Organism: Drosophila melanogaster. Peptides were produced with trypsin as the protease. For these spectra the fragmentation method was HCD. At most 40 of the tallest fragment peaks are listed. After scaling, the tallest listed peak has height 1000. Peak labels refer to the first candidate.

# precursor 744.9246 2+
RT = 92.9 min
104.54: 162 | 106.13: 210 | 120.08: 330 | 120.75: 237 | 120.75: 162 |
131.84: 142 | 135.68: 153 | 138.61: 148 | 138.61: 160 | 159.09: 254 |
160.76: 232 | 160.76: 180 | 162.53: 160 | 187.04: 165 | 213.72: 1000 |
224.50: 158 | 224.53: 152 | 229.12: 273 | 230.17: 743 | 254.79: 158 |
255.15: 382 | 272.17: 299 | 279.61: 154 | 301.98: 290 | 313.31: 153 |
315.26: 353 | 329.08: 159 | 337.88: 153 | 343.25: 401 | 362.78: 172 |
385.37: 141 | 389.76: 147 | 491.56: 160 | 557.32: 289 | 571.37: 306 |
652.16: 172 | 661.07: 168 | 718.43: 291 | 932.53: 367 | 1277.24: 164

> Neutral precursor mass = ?
Applying (m/z − 1.00728) × 2 yields 1487.835 Da.

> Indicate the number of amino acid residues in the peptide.
The peptide has 10 residues.

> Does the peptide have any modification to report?
The answer is yes: a TMT 6/10/11-plex tag on the N-terminus.

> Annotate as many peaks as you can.
272.17 (y2 +PR), 557.32 (y4 +VW), 343.25 (b1 +(tmt)-I), 571.37 (b3 +VE), 718.43 (b4 +F), 932.53 (b6 +VD), 255.15 (y2-NH3), 315.26 (a1), 120.08 (Imm-F), 159.09 (Imm-W), 230.17 (tag ion)

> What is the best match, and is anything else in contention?
1) (tmt)-IVEFVDVWPR [99%]

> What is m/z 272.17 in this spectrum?
m/z 272.17: y2, the last 2 residues (PR), charge 1+.

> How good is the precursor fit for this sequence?
The error is +0.5 ppm, given a calculated m/z of 744.9242.

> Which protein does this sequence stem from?
Cullin-2 (Cul2, Q9V9R2), residues 7 to 16.

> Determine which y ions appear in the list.
y2 and y4.